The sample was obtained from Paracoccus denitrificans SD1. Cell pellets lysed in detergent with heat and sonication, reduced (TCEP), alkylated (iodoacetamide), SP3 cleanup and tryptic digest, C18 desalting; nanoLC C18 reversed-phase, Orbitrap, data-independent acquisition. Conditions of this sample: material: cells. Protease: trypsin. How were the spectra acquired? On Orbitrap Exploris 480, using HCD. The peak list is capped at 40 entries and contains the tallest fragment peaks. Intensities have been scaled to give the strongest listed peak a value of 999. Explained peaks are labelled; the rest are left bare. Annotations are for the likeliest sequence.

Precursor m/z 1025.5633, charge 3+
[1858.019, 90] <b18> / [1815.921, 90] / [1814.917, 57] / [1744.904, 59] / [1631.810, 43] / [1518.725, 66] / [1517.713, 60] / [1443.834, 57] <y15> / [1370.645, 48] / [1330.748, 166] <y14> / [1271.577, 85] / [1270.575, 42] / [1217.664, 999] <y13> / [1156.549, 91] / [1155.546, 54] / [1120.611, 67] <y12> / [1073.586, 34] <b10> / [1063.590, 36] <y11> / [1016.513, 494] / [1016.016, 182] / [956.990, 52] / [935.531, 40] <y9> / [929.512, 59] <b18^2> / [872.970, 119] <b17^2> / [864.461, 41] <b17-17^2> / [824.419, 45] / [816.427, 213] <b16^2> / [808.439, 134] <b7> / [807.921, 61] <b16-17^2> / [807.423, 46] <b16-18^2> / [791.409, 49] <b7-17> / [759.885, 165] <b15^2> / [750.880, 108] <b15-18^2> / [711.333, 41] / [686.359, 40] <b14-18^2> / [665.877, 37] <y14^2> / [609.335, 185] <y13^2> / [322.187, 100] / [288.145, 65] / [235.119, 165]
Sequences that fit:
  QANQRPLPPAGASTELIIPGGASGAAFLITR: 0.90
Modifications: none
Chemical formula: C136H224N40O41
Precursor mass error: +0.3 ppm
Matched intensity: 60%
Backbone bonds with an ion: 9 of 30
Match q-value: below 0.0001
From protein: Lytic murein transglycosylase (Pden_1653, A1B2K6)
Position in protein: 292-322
Species: Paracoccus denitrificans
Observed mass: 3073.668 Da